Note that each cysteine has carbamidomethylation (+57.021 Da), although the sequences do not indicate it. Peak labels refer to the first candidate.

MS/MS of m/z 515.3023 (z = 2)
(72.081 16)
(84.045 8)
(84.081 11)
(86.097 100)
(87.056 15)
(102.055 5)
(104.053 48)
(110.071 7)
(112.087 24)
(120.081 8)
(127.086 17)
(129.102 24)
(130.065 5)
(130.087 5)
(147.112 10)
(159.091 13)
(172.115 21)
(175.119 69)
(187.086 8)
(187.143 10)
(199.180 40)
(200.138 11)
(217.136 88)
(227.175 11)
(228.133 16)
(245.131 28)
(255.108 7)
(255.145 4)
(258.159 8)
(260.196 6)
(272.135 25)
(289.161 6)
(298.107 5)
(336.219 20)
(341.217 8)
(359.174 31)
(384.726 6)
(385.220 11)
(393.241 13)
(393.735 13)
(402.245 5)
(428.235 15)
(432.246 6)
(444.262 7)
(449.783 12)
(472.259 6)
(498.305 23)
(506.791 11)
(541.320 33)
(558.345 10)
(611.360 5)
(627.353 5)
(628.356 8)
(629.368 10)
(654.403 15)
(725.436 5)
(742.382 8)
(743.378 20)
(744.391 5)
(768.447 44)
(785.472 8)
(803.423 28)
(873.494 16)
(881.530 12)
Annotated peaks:
imm(L/I): 86.097
a2: 217.136
y1: 175.119
imm(M): 104.053
y6-NH3: 768.447
int(IL-CO): 199.180
y4-NH3: 541.320
b3: 359.174
b2: 245.131
imm(R-NH3): 112.087
y5^2: 336.219
int(LN): 228.133
y5-NH3: 654.403
y3-NH3: 428.235
imm(N): 87.056
y6^2: 393.241
y7-NH3: 881.530
y7^2: 449.783
int(IL): 227.175
prec-NH3^2: 506.791
int(LN-CO): 200.138
y4: 558.345
y6: 785.472
int(LNI): 341.217
a4: 444.262
b4: 472.259
y6-NH3^2: 384.726
Plausible peptides:
#1 MLNILNRR, probability 50%
#2 MLNIINRR, probability 50%
Leucine and isoleucine cannot be told apart here.
Observed mass: 1028.590 Da

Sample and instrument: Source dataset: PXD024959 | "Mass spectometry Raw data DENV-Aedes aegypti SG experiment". The study's record names Aedes aegypti and Dengue virus. Cleavage enzyme: trypsin.